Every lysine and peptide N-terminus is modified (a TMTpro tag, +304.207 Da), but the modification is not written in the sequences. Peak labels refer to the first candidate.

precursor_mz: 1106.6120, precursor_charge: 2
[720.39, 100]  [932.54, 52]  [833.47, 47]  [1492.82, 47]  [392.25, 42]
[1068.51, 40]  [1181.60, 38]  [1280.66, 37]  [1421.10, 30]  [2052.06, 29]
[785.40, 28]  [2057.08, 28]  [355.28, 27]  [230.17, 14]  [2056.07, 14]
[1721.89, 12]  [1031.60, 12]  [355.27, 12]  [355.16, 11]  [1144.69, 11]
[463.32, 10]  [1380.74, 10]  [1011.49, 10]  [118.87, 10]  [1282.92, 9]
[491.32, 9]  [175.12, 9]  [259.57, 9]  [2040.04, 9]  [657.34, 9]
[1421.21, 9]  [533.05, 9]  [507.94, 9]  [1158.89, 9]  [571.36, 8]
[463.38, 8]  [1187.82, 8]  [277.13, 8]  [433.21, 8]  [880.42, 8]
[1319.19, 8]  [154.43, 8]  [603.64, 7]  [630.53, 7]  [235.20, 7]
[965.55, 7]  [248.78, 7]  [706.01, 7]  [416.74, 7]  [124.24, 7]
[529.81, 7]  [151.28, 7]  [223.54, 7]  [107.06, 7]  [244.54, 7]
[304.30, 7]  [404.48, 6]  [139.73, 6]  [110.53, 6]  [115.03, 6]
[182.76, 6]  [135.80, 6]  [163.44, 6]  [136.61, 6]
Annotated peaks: {"175.12": "y(1)", "355.16": "int(PEQ)", "392.25": "b(1)", "463.32": "a(2)", "491.32": "b(2)", "657.34": "y(5)", "720.39": "b(4)", "785.40": "y(6)", "833.47": "b(5)", "932.54": "b(6)", "1011.49": "y(8)", "1031.60": "b(7)", "1068.51": "y(9)", "1144.69": "b(8)", "1181.60": "y(10)", "1280.66": "y(11)", "1492.82": "y(13)", "1721.89": "y(15)"}
Shortlist:
1. SVNDIVVLGPEQFYATR - high
Mods: only the fixed ones
Elemental formula: C94[13C]7H159N23[15N]2O30
Mass error: +10.6 ppm
Share of listed intensity explained: 54%
Bonds covered: 11 of 16
Protein: Serum paraoxonase/lactonase 3 (Pon3, Q62087)
Species: Mus musculus
Neutral mass: 2211.209 Da
Order not fixed by the main ion series: N3-D4, P10-E11, F13-T16

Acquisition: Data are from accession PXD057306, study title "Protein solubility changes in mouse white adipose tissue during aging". Material from Mus musculus was analysed. The sample: run type: fraction series; material: white adipose tissue; fraction: basic pH reverse phase fraction 40. Digestion enzyme: trypsin. Instrument: Q Exactive HF, HCD.